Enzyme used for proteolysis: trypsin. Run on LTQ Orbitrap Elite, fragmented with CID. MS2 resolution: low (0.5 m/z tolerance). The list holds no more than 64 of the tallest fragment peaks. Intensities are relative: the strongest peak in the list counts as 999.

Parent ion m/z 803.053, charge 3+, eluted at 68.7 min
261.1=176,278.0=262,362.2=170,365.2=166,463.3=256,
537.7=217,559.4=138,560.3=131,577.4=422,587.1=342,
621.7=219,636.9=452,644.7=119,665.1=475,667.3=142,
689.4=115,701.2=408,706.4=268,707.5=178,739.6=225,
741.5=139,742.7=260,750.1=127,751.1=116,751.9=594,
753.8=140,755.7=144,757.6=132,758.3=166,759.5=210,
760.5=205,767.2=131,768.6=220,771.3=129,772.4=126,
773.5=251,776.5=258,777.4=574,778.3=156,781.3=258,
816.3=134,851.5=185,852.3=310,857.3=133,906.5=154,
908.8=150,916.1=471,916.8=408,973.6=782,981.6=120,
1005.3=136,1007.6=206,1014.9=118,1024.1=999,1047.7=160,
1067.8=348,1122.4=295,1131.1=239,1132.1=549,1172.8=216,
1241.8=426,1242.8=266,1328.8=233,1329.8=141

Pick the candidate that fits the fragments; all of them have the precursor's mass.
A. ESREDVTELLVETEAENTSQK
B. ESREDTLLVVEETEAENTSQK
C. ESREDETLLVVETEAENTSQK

Answer: C

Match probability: 99%
Fragment ions: y3 = 362.2; y4 = 463.3; y5-H2O = 559.4; y5 = 577.4; b10++ = 587.1; y6-NH3 = 689.4; b12++ = 701.2; y6 = 706.4; b13++ = 751.9; y7-H2O = 759.5; y7 = 777.4; y7 iso1 = 778.3; y14++ = 781.3; b14++ = 816.3; b15++ = 851.5; y8 = 906.5; b16++ = 916.1; y9 = 1007.6; b10 = 1172.8